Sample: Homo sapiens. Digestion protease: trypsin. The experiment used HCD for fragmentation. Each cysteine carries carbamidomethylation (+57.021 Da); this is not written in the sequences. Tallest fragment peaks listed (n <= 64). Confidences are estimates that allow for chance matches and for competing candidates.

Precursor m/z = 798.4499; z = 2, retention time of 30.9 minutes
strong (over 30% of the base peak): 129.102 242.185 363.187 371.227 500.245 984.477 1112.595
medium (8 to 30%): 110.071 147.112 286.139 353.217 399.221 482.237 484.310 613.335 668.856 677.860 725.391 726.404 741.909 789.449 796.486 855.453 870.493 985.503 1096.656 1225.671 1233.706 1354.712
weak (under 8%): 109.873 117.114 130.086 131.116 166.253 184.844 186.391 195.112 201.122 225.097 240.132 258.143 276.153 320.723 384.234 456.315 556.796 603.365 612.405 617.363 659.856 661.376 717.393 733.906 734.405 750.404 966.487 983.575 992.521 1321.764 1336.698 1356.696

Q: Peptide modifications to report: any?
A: No modifications to list.

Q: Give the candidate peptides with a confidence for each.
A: LKEIKEELLHSEK
Confidence: 99%

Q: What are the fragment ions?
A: {"imm H": 110.071, "y1-18": 129.102, "y1-17": 130.086, "y1": 147.112, "int(HS)": 225.097, "b2": 242.185, "y2-18": 258.143, "y2": 276.153, "b3-18": 353.217, "y3": 363.187, "b3": 371.227, "a4": 456.315, "y4-18": 482.237, "b4": 484.310, "y4": 500.245, "y9^2+": 556.796, "b5": 612.405, "y5": 613.335, "b10^2+": 617.363, "y11-18^2+": 668.856, "y11^2+": 677.860, "b12^2+": 725.391, "y6": 726.404, "y12^2+": 741.909, "precursor-18^2+": 789.449, "y7": 855.453, "b7": 870.493, "y8-18": 966.487, "b8": 983.575, "b9": 1096.656, "y9": 1112.595, "y10": 1225.671, "b10": 1233.706, "y11-18": 1336.698, "y11": 1354.712}